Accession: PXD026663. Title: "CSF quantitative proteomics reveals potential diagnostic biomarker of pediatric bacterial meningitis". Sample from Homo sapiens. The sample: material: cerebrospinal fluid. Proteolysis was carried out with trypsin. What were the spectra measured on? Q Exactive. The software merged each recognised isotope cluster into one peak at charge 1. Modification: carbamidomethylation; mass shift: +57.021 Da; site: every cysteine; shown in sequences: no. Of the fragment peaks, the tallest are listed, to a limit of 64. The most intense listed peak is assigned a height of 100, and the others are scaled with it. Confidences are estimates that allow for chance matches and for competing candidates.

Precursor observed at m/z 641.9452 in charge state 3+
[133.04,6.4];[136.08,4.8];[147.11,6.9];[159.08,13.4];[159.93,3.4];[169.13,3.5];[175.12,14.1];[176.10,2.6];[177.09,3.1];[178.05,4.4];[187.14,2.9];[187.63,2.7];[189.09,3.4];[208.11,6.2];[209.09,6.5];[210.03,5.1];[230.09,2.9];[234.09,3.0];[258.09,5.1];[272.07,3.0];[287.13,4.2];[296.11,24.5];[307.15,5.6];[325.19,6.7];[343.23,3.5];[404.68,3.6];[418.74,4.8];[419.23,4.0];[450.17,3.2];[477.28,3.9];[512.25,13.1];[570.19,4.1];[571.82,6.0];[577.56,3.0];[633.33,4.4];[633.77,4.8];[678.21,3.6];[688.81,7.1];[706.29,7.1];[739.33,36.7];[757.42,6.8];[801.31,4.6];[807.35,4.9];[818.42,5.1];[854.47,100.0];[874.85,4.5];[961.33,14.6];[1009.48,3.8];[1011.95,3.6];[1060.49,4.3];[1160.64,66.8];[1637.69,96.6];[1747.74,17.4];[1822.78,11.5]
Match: TGQCTCRPGVTGQACDR (confidence 0.99)
Mods: only the fixed ones
Monoisotopic mass: 1922.8145 Da
Precursor mass error: -0.4 ppm
Cleavages seen: 10 of 16
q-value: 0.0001
Precursor neutral mass: 1922.814 Da
Order taken from the database: C6-R7, P8-V10, G12-A14, C15-D16
Interpreted peaks: y1 175.12, y3 450.17, y6 706.29, y7 807.35, y10 1060.49, y12++ 688.81, y13++ 739.33, y14 1637.69, y16 1822.78, b2 159.08, b3 287.13, y15-H2O 1747.74, y15-NH3++ 874.85, C(cam) immonium 133.04